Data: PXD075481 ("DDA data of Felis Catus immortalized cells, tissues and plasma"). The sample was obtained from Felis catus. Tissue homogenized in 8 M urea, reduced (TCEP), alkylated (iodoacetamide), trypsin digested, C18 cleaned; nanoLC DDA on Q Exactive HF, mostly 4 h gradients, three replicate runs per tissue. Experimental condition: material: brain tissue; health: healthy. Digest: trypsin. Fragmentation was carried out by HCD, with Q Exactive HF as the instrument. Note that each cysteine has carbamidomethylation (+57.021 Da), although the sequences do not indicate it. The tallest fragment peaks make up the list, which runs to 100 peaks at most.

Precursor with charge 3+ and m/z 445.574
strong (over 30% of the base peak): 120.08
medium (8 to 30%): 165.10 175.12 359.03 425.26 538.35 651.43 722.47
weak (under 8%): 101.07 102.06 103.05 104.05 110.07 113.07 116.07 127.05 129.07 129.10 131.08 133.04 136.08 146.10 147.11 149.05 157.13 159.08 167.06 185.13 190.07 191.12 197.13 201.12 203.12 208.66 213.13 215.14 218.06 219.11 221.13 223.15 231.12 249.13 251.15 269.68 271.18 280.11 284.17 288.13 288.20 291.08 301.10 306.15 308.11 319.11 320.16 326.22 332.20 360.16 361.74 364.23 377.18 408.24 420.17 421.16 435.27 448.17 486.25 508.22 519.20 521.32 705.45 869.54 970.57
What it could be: {"FCGTFAILHIR": "99%"}
Modified residues: only the fixed ones
Elemental formula: C62H95N17O14S
Backbone bonds with an ion: 8 of 10
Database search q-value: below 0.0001
Source protein: Phosphoglucomutase 2 like 1 (PGM2L1, A0ABI7YCV8)
Location: 554-564
Fragment assignments: 110.07 immonium H, 120.08 immonium F, 131.08 int. GT-CO, 133.04 immonium C(cam), 157.13 int. AI-CO, 159.08 int. GT, 175.12 y(1)+, 185.13 int. AI, 190.07 int. CG-CO, 191.12 int. FA-CO, 213.13 y(3)++, 218.06 int. CG, 219.11 int. FA, 221.13 int. TF-CO, 223.15 int. LH-CO, 231.12 int. TF-H2O, 249.13 int. TF, 251.15 int. LH, 269.68 y(4)++, 271.18 y(2)-NH3+, 280.11 a(2)+, 288.13 int. GTF-H2O, 288.20 y(2)+, 301.10 int. CGT-H2O, 306.15 int. GTF, 308.11 b(2)+, 319.11 int. CGT, 320.16 int. TFA, 326.22 y(5)++, 332.20 int. FAI, 361.74 y(6)++, 364.23 int. ILH, 377.18 int. GTFA, 408.24 y(3)-NH3+, 425.26 y(3)+, 435.27 y(7)++, 448.17 b(4)-H2O+, 521.32 y(4)-NH3+, 538.35 y(4)+, 651.43 y(5)+, 705.45 y(6)-NH3+, 722.47 y(6)+, 869.54 y(7)+